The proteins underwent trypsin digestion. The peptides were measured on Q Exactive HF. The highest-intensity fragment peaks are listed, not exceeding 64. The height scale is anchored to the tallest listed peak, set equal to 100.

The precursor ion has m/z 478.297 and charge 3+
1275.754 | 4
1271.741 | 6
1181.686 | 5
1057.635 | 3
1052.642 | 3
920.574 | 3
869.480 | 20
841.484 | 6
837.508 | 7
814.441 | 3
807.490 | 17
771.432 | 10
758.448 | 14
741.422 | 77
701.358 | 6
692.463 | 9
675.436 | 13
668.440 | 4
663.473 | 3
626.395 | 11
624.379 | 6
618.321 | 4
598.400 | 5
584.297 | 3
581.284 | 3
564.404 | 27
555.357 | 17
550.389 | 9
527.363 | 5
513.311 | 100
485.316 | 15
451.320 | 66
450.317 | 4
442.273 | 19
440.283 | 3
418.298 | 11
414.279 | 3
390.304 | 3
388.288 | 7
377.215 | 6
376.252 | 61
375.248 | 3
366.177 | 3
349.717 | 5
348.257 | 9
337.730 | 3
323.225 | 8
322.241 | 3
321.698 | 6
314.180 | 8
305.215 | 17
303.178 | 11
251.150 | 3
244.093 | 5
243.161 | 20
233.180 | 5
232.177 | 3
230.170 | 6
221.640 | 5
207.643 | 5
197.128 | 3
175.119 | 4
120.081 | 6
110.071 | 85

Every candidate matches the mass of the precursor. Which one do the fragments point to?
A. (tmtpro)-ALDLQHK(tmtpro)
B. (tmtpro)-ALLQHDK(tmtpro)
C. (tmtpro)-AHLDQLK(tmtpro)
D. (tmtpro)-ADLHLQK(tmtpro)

C, that is, (tmtpro)-AHLDQLK(tmtpro). Series b and y, matched ions: 3 for A, 3 for B, 11 for C and 5 for D.

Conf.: 99%
Peaks accounted for:
m/z 451.320: y(1)
m/z 564.404: y(2)
m/z 692.463: y(3)
m/z 807.490: y(4)
m/z 920.574: y(5)
m/z 1057.635: y(6)
m/z 376.252: b(1)
m/z 513.311: b(2)
m/z 626.395: b(3)
m/z 741.422: b(4)
m/z 869.480: b(5)
m/z 675.436: y(3)-NH3
m/z 348.257: a(1)
m/z 485.316: a(2)
m/z 598.400: a(3)
m/z 841.484: a(5)
m/z 244.093: int. DQ
m/z 251.150: int. HL
m/z 366.177: int. HLD
m/z 110.071: imm(H)
m/z 305.215: cleaved tag